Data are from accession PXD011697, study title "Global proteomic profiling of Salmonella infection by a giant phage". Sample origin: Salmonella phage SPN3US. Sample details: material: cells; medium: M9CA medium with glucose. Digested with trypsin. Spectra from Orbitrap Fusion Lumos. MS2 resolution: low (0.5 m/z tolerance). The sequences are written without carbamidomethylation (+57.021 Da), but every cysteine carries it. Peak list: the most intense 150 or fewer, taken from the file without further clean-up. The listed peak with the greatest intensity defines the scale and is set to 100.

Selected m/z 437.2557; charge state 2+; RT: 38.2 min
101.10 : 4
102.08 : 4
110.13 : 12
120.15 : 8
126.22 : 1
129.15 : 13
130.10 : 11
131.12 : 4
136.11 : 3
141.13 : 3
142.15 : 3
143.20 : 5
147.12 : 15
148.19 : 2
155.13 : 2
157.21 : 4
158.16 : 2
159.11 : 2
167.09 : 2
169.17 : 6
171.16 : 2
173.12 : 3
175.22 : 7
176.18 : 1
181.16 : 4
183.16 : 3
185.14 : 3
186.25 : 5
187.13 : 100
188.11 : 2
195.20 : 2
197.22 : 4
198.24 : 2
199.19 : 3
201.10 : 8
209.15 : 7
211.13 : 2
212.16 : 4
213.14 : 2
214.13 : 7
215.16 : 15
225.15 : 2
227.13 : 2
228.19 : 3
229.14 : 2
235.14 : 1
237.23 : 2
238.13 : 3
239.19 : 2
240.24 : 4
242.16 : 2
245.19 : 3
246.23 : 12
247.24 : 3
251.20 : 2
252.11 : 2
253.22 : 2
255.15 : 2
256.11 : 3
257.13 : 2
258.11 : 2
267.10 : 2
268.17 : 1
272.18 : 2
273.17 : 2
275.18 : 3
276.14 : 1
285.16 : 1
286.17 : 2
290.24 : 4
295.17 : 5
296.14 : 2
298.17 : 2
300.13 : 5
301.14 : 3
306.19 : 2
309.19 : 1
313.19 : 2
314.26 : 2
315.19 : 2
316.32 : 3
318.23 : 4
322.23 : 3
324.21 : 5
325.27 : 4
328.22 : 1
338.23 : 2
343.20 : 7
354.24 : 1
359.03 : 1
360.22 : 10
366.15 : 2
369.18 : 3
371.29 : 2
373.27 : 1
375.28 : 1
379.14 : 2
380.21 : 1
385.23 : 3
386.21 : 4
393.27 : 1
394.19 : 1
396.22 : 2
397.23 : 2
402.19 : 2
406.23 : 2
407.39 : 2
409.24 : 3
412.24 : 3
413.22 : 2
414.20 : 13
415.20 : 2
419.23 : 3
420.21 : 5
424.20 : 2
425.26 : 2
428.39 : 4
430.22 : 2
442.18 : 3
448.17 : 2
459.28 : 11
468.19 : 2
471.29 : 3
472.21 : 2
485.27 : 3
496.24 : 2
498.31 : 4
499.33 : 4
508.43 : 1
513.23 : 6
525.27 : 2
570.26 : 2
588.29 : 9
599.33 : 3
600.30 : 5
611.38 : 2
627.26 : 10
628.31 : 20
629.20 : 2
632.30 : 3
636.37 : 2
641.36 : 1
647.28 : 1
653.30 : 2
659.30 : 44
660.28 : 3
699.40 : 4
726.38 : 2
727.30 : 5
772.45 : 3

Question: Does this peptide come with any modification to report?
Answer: None.

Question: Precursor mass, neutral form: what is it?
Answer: It comes to 872.497 Da, via (m/z − 1.00728) × 2.

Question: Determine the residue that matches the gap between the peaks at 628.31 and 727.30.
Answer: The gap equals 98.99 and corresponds to valine (V), which has a residue mass of 99.07.

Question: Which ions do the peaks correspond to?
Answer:
y1 +K: 147.12
y2 +V: 246.23
y3 +N: 360.22
y4 +V: 459.28
y5 +E: 588.29
y6 +A: 659.30
y7 +L: 772.45
b2 +TL: 215.16
b6: 628.31
b7 +V: 727.30
y1-H2O: 129.15
y2-H2O: 228.19
y3-NH3: 343.20
b5-H2O: 496.24
a2: 187.13
b6 isotope: 629.20
y6 isotope: 660.28

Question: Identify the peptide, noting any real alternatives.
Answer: TLAEVNVK
Match confidence: 99%

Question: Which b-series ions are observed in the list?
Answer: b2, b6 and b7.